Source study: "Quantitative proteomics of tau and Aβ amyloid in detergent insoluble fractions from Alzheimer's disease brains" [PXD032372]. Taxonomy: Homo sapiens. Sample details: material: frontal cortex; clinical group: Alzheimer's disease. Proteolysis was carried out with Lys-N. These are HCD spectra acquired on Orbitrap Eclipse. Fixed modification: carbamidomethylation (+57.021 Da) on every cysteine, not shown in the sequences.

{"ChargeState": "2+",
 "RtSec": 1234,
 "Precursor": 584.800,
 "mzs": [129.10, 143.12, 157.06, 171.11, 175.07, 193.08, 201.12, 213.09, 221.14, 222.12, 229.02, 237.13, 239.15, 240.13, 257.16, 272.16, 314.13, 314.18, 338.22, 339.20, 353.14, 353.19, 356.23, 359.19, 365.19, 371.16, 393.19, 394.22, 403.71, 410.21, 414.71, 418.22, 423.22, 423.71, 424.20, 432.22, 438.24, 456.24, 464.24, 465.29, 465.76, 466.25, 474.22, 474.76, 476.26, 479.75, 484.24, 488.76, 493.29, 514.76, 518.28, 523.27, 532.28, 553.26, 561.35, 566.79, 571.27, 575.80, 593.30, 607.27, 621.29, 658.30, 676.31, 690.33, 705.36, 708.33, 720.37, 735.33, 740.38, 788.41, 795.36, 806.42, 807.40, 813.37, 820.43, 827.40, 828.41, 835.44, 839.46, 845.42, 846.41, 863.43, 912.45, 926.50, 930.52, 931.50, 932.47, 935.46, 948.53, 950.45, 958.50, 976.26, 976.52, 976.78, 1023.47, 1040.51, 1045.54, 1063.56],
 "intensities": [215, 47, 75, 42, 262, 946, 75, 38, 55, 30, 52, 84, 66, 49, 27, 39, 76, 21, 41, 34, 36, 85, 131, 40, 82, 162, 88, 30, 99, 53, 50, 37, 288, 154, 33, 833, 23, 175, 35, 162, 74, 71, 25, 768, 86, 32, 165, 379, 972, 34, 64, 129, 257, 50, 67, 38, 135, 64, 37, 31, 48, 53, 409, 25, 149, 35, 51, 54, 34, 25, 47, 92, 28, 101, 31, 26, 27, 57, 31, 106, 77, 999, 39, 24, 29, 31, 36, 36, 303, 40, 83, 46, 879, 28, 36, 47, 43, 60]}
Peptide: KQVHPDTGISS (99%)
Mods: none; Theoretical neutral mass: 1167.5884 Da; Intensity explained: 76%; Cleavages seen: 8 of 10; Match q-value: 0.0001; Precursor neutral mass: 1167.585 Da; Stretches of unproven order: K1-Q2, P5-D6
Assignments: 143.12 -> int GI-28; 171.11 -> int GI; 175.07 -> y2-18; 193.08 -> y2; 201.12 -> int IS; 213.09 -> int PD; 237.13 -> int VH; 239.15 -> b2-18; 240.13 -> b2-17; 257.16 -> b2; 272.16 -> int TGI; 314.13 -> int PDT; 338.22 -> b3-18; 339.20 -> b3-17; 353.19 -> b6(2+); 356.23 -> b3; 359.19 -> int TGIS; 365.19 -> int QVH; 371.16 -> int PDTG; 403.71 -> b7(2+); 423.22 -> b8-18(2+); 423.71 -> b8-17(2+); 432.22 -> b8(2+); 465.29 -> a4; 476.26 -> b4-17; 479.75 -> b9-18(2+); 484.24 -> int PDTGI; 488.76 -> b9(2+); 493.29 -> b4; 523.27 -> b10-18(2+); 532.28 -> b10(2+); 571.27 -> int PDTGIS; 575.80 -> precursor-18(2+); 658.30 -> y7-18; 676.31 -> y7; 705.36 -> b6; 788.41 -> b7-18; 795.36 -> y8-18; 806.42 -> b7; 813.37 -> y8; 835.44 -> a8; 845.42 -> b8-18; 846.41 -> b8-17; 863.43 -> b8; 948.53 -> a9; 958.50 -> b9-18; 976.52 -> b9; 1023.47 -> y10-17; 1045.54 -> b10-18; 1063.56 -> b10